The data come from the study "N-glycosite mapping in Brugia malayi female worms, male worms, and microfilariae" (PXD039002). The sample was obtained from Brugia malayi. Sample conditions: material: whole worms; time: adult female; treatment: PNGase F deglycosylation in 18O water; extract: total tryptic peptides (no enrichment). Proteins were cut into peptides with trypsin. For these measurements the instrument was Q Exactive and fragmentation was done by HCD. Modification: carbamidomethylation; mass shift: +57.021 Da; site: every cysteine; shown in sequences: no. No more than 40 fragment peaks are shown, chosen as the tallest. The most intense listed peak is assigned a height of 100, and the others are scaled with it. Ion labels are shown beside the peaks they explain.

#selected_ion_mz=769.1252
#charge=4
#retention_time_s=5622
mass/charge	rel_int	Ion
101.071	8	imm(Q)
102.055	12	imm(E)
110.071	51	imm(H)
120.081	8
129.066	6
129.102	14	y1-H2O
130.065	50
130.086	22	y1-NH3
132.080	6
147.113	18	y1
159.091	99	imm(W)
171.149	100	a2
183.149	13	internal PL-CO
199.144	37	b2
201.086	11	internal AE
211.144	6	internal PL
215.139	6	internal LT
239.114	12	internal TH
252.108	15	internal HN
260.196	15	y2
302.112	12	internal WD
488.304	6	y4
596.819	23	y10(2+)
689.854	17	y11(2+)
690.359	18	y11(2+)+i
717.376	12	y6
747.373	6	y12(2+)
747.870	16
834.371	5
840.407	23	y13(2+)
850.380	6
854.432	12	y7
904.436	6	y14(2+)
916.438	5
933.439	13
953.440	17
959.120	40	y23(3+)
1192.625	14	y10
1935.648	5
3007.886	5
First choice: VVELTHNWSAEQWDWPLQHNDEVIK - fairly confident, 90%
Modifications: none; Calculated monoisotopic mass: 3072.4730 Da; Mass error: -0.4 ppm; Explained intensity: 81%; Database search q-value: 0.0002; Protein: Bm2195, isoform a (Bm2196, A0A1P6BTH6); Protein's organism: Brugia malayi; Measured neutral mass: 3072.472 Da